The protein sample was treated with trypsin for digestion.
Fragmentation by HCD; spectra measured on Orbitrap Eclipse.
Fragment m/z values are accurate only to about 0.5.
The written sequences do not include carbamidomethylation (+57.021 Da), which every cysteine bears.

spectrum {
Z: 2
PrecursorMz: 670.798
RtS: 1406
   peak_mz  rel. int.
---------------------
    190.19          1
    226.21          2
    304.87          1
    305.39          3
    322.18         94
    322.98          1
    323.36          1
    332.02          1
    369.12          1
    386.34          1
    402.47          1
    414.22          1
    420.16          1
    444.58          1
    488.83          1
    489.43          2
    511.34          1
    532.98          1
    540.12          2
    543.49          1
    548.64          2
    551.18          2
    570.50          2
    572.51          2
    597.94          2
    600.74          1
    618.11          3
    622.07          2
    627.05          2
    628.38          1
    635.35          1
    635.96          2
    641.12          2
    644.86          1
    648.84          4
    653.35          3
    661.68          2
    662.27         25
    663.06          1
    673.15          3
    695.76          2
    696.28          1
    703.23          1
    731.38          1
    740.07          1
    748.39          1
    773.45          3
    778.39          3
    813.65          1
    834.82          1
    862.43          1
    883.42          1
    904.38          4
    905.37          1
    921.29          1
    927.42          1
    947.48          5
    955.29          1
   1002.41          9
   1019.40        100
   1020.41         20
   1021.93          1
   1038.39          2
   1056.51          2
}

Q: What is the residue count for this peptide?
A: 10 residues in total.

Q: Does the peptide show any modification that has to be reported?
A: No modification to report.

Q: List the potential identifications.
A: RQEEETMDFR (0.99)

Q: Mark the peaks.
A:
ion	m/z
y2	322.18
b6	773.45
b7	904.38
b8	1019.40
y4-NH3	551.18
b8-NH3	1002.41
b7 13C	905.37
b8 13C	1020.41

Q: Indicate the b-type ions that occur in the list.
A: b6, b7 and b8.

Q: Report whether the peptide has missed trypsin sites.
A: 1 in total, after R1.

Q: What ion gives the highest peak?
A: That's b8 at m/z 1019.40, in other words the first 8 residues (RQEEETMD), charge 1+.